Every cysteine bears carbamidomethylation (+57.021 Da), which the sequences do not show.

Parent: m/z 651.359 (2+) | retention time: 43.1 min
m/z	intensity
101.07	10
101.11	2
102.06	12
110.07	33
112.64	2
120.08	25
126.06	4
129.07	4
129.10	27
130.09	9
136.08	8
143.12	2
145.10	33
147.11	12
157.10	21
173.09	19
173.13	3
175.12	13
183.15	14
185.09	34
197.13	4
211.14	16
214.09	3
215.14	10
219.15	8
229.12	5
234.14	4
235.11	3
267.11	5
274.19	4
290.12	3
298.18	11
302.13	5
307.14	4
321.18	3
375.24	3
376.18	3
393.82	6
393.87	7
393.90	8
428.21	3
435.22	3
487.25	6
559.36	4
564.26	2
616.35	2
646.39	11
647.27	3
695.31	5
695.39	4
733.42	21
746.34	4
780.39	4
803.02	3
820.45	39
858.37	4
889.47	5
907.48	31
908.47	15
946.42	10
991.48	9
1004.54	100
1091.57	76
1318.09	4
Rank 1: LPSPSSSSALSLR
Estimated probability: 0.99
Bonds covered: 9 of 12
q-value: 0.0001
Protein match: UBA domain-containing protein (A0A5K4FD85)
Species: Schistosoma mansoni
Measured neutral mass: 1300.703 Da
Residues the ladder does not order: L1-P2, A9-L10, S11-L12
Ions assigned: 157.10 (int. PS-CO), 175.12 (y1), 183.15 (a2), 185.09 (int. PS), 211.14 (b2), 298.18 (b3), 375.24 (y3), 559.36 (y5), 646.39 (y6), 733.42 (y7), 820.45 (y8), 889.47 (y9-H2O), 907.48 (y9), 1004.54 (y10), 1091.57 (y11)

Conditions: Sample from Schistosoma mansoni. Conditions of this sample: material: esophageal fragment; time: adult, 45 days after mouse infection. The sample was digested using trypsin.